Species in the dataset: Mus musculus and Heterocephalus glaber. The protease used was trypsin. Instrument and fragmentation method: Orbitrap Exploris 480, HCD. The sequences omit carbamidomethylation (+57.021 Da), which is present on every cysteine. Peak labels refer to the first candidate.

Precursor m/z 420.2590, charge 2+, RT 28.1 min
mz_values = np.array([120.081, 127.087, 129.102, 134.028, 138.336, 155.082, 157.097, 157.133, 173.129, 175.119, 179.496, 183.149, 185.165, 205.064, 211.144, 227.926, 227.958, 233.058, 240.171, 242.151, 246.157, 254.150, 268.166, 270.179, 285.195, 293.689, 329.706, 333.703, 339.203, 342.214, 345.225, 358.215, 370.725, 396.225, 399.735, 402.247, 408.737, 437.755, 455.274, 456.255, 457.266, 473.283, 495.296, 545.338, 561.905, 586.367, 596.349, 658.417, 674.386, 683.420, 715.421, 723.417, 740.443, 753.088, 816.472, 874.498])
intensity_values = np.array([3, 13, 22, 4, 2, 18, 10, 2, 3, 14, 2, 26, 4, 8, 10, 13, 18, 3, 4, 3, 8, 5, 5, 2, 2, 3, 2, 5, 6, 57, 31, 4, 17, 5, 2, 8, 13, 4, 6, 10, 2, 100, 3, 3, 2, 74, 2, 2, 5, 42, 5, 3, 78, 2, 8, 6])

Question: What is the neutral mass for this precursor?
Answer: A neutral mass of 838.503 Da follows from (m/z − 1.00728) × 2.

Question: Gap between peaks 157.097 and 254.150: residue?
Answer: The interval measures 97.053 and matches proline (P), residue mass 97.053.

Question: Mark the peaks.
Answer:
175.119 y1 +R
246.157 y2 +A
345.225 y3 +V
473.283 y4 +Q
586.367 y5 +L
293.689 y5 2+
683.420 y6 +P
342.214 y6 2+
740.443 y7 +G
370.725 y7 2+
157.097 b2 +VG
254.150 b3 +P
495.296 b5 +LQ
455.274 y4-H2O
456.255 y4-NH3
333.703 y6-NH3 2+
723.417 y7-NH3
129.102 a2
127.087 int GP-CO
155.082 int GP
183.149 int PL-CO
211.144 int PL
242.151 int LQ
268.166 int GPL
339.203 int PLQ
396.225 int GPLQ

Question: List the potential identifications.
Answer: VGPLQVAR (confidence 99%)

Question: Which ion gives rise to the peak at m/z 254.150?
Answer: The ion at m/z 254.150 is b3, corresponding to the first 3 residues (VGP), charge 1+.

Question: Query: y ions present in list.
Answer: y1, y2, y3, y4, y5, y6 and y7.